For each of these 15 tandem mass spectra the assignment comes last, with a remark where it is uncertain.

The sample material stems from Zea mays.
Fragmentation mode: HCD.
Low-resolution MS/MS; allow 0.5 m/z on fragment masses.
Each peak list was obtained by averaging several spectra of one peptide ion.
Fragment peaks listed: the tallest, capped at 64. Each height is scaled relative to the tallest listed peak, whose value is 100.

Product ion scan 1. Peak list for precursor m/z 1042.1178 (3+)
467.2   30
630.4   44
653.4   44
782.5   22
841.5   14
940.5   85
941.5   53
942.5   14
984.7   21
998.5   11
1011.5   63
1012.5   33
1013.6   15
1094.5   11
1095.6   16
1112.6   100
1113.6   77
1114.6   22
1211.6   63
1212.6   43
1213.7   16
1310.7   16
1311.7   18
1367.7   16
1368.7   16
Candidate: KDEEQ[Deamidated]PAGEYGYSETEVVTATGEGEYER - 0.90
Molecular formula: C132H194N32O56 | Calculated monoisotopic mass: 3123.3316 Da | Residues whose order the peaks leave open: K1-E16, T21-G22, G24-E25, Y26-R28
Fragment assignments: y(3) 467.2, y(5) 653.4, y(6) 782.5, y(8) 940.5, y(9) 1011.5, y(10) 1112.6, y(11) 1211.6, y(12) 1310.7, y(10)-18 1094.5, y(10)-17 1095.6, y(25)-18^2+ 1367.7, y(8) isotope 941.5, y(9) isotope 1012.5, y(10) isotope 1113.6, y(11) isotope 1212.6

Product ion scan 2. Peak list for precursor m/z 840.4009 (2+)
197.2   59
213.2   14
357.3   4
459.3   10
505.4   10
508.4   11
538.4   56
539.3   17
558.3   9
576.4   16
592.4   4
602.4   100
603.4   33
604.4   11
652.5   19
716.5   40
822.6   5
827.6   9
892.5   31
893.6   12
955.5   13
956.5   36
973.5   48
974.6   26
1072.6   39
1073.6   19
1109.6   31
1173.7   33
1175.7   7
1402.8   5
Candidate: ITEYTVQENPM[Oxidation]GPGK - 0.90
Molecular formula: C72H114N18O26S | Calculated monoisotopic mass: 1678.7872 Da | Residues whose order the peaks leave open: I1-Y4, Q7-E8, M11-K15
Fragment assignments: y(5) 505.4, y(6) 602.4, y(7) 716.5, y(9) 973.5, y(10) 1072.6, y(11) 1173.7, b(10) 1175.7, y(9)-18 955.5, y(9)-17 956.5, b(2)-18 197.2, y(6) isotope 603.4, y(9) isotope 974.6, y(10) isotope 1073.6

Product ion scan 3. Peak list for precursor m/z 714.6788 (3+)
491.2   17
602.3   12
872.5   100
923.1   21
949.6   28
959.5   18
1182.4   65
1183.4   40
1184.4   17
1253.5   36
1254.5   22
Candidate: ILATPGAHQAPC[Carbamidomethyl]C[Carbamidomethyl]YDALGAR - 0.90
Molecular formula: C91H144N28O28S2 | Calculated monoisotopic mass: 2141.0146 Da | Residues whose order the peaks leave open: I1-A3, P5-Q9, P11-Y14, D15-R20
Fragment assignments: y(6) 602.3, y(10) 1182.4, y(11) 1253.5, y(16)^2+ 872.5, y(17)^2+ 923.1, y(10) isotope 1183.4, y(11) isotope 1254.5

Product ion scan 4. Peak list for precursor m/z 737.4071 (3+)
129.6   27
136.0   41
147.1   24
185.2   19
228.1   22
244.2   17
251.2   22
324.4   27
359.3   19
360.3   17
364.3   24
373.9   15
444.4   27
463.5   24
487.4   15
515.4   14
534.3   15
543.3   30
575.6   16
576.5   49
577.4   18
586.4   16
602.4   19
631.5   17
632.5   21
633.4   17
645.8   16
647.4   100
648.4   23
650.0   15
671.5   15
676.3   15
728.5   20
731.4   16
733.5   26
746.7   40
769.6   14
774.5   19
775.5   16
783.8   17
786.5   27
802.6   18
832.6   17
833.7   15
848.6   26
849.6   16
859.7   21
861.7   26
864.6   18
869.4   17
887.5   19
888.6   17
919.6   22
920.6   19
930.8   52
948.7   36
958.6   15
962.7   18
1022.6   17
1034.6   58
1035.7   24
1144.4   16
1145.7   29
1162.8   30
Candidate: HIIVIAVDSVQ[Deamidated]DADFVQVIK - 0.99
Molecular formula: C101H164N24O31 | Calculated monoisotopic mass: 2209.1994 Da | Residues whose order the peaks leave open: H1-I2, V10-Q11, V18-I19
Fragment assignments: y(1) 147.1, y(3) 359.3, y(4) 487.4, y(5) 586.4, y(6) 733.5, y(7) 848.6, y(8) 919.6, y(9) 1034.6, b(2) 251.2, b(3) 364.3, b(4) 463.5, b(5) 576.5, b(6) 647.4, b(6)^2+ 324.4, b(7) 746.7, b(7)^2+ 373.9, b(8) 861.7, b(9) 948.7, b(9)-18 930.8, b(10)-18^2+ 515.4, b(5) isotope 577.4, b(6) isotope 648.4, y(7) isotope 849.6, y(9) isotope 1035.7

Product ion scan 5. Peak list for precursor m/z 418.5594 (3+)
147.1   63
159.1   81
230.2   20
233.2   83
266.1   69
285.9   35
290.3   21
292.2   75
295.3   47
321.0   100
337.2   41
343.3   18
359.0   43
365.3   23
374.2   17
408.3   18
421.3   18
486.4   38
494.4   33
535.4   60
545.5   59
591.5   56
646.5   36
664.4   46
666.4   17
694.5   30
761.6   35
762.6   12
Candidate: GAGHAVPEYKPK - 0.90
Molecular formula: C57H88N16O16 | Calculated monoisotopic mass: 1252.6564 Da | Residues whose order the peaks leave open: G1-V6, Y9-P11
Fragment assignments: y(1) 147.1, y(4) 535.4, y(5) 664.4, y(6) 761.6, y(6) isotope 762.6

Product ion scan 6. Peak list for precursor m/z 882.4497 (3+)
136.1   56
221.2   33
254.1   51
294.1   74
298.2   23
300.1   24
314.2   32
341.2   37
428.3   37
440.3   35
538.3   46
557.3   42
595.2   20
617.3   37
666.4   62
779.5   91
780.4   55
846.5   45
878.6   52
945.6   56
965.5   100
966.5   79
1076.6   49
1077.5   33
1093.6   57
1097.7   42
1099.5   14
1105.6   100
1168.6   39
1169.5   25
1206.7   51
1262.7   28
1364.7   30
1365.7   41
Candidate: FTYDETVQIAISALQSVLQEDFK - 0.99
Molecular formula: C120H185N27O40 | Calculated monoisotopic mass: 2644.3272 Da | Residues whose order the peaks leave open: F1-I9, S12-A13, E20-D21, F22-K23
Fragment assignments: y(2) 294.1, y(4) 538.3, y(5) 666.4, y(6) 779.5, y(7) 878.6, y(8) 965.5, y(9) 1093.6, y(10) 1206.7, y(12) 1364.7, b(9) 1097.7, b(10) 1168.6, y(9)-17 1076.6, a(2) 221.2, imm. Y 136.1, y(6) isotope 780.4, y(9)-17 isotope 1077.5, b(10) isotope 1169.5

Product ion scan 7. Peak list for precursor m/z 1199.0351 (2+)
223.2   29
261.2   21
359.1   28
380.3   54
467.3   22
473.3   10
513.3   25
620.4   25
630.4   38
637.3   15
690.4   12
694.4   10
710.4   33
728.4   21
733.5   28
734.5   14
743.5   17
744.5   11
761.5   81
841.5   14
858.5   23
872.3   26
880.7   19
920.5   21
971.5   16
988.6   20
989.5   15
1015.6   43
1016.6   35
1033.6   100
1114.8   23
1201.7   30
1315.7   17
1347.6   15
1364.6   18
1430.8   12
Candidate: HLFSYIGTNPANDDNTFIEDN - 0.90
Molecular formula: C105H149N27O38 | Calculated monoisotopic mass: 2396.0557 Da | Residues whose order the peaks leave open: H1-I6, G7-N9, P10-A11, D14-T16, F17-N21
Fragment assignments: y(5) 637.3, y(12) 1364.6, b(6) 761.5, b(9) 1033.6, b(11) 1201.7, b(12) 1315.7, b(13) 1430.8, y(3)-18 359.1, y(4)-17 473.3, y(12)-17 1347.6, b(3)-18 380.3, b(4)-18 467.3, b(5)-18 630.4, b(6)-18 743.5, b(9)-18 1015.6, a(2) 223.2, a(5) 620.4, a(6) 733.5, b(9)-18 isotope 1016.6

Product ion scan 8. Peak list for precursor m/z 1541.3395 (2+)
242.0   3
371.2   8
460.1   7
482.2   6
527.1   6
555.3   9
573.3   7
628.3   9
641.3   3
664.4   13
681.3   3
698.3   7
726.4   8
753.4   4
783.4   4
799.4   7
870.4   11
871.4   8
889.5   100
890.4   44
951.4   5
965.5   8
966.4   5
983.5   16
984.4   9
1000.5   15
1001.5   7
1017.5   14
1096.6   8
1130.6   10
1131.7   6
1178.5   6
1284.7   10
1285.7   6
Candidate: ILLESGLGEAIVGGGVEDELLQPQFSIGLK - 0.90
Molecular formula: C139H229N33O45 | Calculated monoisotopic mass: 3080.6645 Da | Residues whose order the peaks leave open: I1-L7, E9-A10, V12-L20, P23-Q24, F25-K30
Fragment assignments: y(6) 664.4, y(8) 889.5, y(9) 1017.5, y(10) 1130.6, b(7) 726.4, b(8) 783.4, b(10) 983.5, b(11) 1096.6, y(9)-17 1000.5, b(10)-18 965.5, a(7) 698.3, y(8) isotope 890.4, b(10) isotope 984.4, y(9)-17 isotope 1001.5, y(10) isotope 1131.7

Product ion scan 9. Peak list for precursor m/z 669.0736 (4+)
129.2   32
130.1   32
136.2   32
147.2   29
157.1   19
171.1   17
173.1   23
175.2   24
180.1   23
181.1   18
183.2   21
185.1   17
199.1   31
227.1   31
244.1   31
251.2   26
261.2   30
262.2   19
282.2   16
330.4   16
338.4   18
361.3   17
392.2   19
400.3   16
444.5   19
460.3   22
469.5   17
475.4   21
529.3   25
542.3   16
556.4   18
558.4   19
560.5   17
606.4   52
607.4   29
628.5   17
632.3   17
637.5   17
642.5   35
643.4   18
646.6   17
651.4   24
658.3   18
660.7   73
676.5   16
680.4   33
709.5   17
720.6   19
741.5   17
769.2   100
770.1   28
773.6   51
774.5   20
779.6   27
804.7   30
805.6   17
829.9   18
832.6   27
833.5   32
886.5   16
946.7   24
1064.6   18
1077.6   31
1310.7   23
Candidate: HIQNNSEDQAPEFYNIMLERPK - 0.99
Molecular formula: C116H177N33O38S | Calculated monoisotopic mass: 2672.2653 Da | Residues whose order the peaks leave open: H1-I2, Q3-S6, E7-Q9, F13-N15
Fragment assignments: y(1) 147.2, y(2) 244.1, y(3) 400.3, y(4) 529.3, y(5) 642.5, y(6) 773.6, y(7) 886.5, y(10) 1310.7, y(11)^2+ 720.6, y(12)^2+ 769.2, y(13)^2+ 804.7, y(16)^3+ 660.7, b(2) 251.2, y(1)-18 129.2, b(3)-18 361.3, b(6)-18 676.5, imm. Y 136.2, y(5) isotope 643.4, y(6) isotope 774.5

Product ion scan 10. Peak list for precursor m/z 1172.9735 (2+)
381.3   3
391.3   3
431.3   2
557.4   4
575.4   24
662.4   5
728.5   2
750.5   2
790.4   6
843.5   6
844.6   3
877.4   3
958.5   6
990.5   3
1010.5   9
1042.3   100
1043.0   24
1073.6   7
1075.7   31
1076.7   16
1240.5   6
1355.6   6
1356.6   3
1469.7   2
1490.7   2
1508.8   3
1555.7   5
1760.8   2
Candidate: FDPPEGFSLDDDTC[Carbamidomethyl]SSPSDEK - 0.90
Molecular formula: C98H141N23O42S | Calculated monoisotopic mass: 2343.9325 Da | Residues whose order the peaks leave open: F1-D2, P3-F7, T13-S15, P17-S18, D19-K21
Fragment assignments: y(3) 391.3, y(5) 575.4, y(6) 662.4, y(9) 1010.5, y(11) 1240.5, y(12) 1355.6, y(14) 1555.7, y(19)^2+ 1042.3, b(7) 790.4, b(8) 877.4, b(9) 990.5, y(5)-18 557.4, y(12) isotope 1356.6

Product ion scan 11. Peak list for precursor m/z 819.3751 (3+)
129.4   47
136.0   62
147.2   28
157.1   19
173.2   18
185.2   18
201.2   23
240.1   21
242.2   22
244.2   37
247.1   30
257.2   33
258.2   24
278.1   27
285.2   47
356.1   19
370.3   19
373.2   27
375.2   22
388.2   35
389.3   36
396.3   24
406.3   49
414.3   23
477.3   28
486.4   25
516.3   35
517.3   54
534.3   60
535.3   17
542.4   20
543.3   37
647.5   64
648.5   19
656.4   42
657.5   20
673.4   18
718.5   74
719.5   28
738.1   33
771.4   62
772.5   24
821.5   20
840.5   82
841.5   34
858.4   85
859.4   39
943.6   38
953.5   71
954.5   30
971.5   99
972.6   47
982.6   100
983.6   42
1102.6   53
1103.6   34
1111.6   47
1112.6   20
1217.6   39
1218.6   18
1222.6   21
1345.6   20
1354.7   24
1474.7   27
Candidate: HFEELDSLMDQEYTAIQQMK - 0.99
Molecular formula: C106H162N26O37S2 | Calculated monoisotopic mass: 2455.1036 Da | Residues whose order the peaks leave open: H1-F2, Y13-T14
Fragment assignments: y(1) 147.2, y(2) 278.1, y(3) 406.3, y(4) 534.3, y(5) 647.5, y(6) 718.5, y(8) 982.6, y(9) 1111.6, y(11) 1354.7, b(2) 285.2, b(3) 414.3, b(4) 543.3, b(5) 656.4, b(6) 771.4, b(7) 858.4, b(8) 971.5, b(8)^2+ 486.4, b(9) 1102.6, b(10) 1217.6, b(11) 1345.6, b(11)^2+ 673.4, b(12) 1474.7, b(12)^2+ 738.1, y(3)-18 388.2, y(3)-17 389.3, y(4)-18 516.3, y(4)-17 517.3, y(10)-17 1222.6, b(3)-18 396.3, b(7)-18 840.5, a(2) 257.2, imm. Y 136.0, y(4) isotope 535.3, y(5) isotope 648.5, b(5) isotope 657.5, y(6) isotope 719.5, b(6) isotope 772.5, b(7)-18 isotope 841.5, b(7) isotope 859.4, b(8) isotope 972.6, y(8) isotope 983.6, b(9) isotope 1103.6, y(9) isotope 1112.6, b(10) isotope 1218.6

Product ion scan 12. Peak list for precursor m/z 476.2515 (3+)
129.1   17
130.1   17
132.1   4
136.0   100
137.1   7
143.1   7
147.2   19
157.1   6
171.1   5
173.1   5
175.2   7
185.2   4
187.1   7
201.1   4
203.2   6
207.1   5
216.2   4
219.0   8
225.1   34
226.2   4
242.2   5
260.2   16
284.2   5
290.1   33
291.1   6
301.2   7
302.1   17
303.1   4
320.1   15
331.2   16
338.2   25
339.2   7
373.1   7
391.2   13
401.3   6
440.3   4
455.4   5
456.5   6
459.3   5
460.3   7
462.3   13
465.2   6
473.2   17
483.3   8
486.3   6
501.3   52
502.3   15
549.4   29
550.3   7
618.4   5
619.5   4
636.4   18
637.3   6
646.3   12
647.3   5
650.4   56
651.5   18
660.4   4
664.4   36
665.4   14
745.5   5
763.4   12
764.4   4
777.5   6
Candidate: HSLYYLTSMALK - 0.99
Molecular formula: C66H103N15O18S | Calculated monoisotopic mass: 1425.7326 Da | Residues whose order the peaks leave open: H1-S2
Fragment assignments: y(1) 147.2, y(2) 260.2, y(3) 331.2, y(4) 462.3, y(5) 549.4, y(6) 650.4, y(7) 763.4, b(2) 225.1, b(3) 338.2, b(4) 501.3, b(5) 664.4, b(6) 777.5, y(1)-18 129.1, b(2)-18 207.1, b(5)-18 646.3, a(4) 473.2, b(4)-18 or b(8)^2+ 483.3, a(5) or y(11)-18^2+ 636.4, imm. Y 136.0, b(4) isotope 502.3, y(5) isotope 550.3, b(5)-18 isotope 647.3, y(6) isotope 651.5, b(5) isotope 665.4, y(7) isotope 764.4

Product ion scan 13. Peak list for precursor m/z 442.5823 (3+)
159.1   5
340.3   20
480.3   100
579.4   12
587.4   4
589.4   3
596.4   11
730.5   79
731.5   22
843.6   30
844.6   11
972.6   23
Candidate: KQPEIHLFSAR - 0.90
Molecular formula: C60H96N18O16 | Calculated monoisotopic mass: 1324.7252 Da | Residues whose order the peaks leave open: K1-P3, H6-L7, F8-R11
Fragment assignments: y(4) 480.3, y(6) 730.5, y(7) 843.6, y(8) 972.6, b(5) 596.4, b(5)-17 579.4, y(6) isotope 731.5, y(7) isotope 844.6

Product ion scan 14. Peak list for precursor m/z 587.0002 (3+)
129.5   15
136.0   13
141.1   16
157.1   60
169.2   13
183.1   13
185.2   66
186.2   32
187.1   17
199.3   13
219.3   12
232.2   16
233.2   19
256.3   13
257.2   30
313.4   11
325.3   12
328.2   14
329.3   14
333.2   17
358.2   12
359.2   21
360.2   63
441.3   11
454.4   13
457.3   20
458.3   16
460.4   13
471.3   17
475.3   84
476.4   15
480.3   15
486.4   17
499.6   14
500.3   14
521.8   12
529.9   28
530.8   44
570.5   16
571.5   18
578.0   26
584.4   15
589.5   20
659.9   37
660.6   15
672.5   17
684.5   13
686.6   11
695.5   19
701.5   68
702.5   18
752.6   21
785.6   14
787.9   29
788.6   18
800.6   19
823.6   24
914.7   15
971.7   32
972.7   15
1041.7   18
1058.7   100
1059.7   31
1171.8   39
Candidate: LAANAFLSGNVLLN[Deamidated]GRK - 0.99
Molecular formula: C78H131N23O23 | Calculated monoisotopic mass: 1757.9788 Da | Residues whose order the peaks leave open: F6-S8, V11-L13, G15-K17
Fragment assignments: y(3) 360.2, y(4) 475.3, y(7) 800.6, y(8) 914.7, y(9) 971.7, y(9)^2+ 486.4, y(12)^2+ 659.9, y(13)^2+ 695.5, y(14)^2+ 752.6, y(15)^2+ 787.9, y(16)^2+ 823.6, b(2) 185.2, b(3) 256.3, b(5) 441.3, b(10)^2+ 480.3, y(13)-18^2+ 686.6, b(10)-18^2+ 471.3, a(2) 157.1, y(10)^2+ or b(11)^2+ 529.9, y(5)-18 or b(6)-18 570.5, y(5)-17 or b(6)-17 571.5, b(7)-17 or y(6)-17 684.5, y(6) or b(7) 701.5, y(10) or b(11) 1058.7, y(11) or b(12) 1171.8, y(4) isotope 476.4, y(9) isotope 972.7

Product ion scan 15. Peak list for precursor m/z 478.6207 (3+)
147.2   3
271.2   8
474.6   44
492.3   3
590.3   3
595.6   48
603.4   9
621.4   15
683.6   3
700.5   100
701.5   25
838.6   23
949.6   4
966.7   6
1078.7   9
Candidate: IIELQHLVEALR - 0.60 / another sequence or form - 0.40
Fragment assignments: y(6) 700.5, y(9) 1078.7, y(2)-17 271.2, y(6)-17 683.6, y(10)-18^2+ 595.6, b(11)-18^2+ 621.4, y(6) isotope 701.5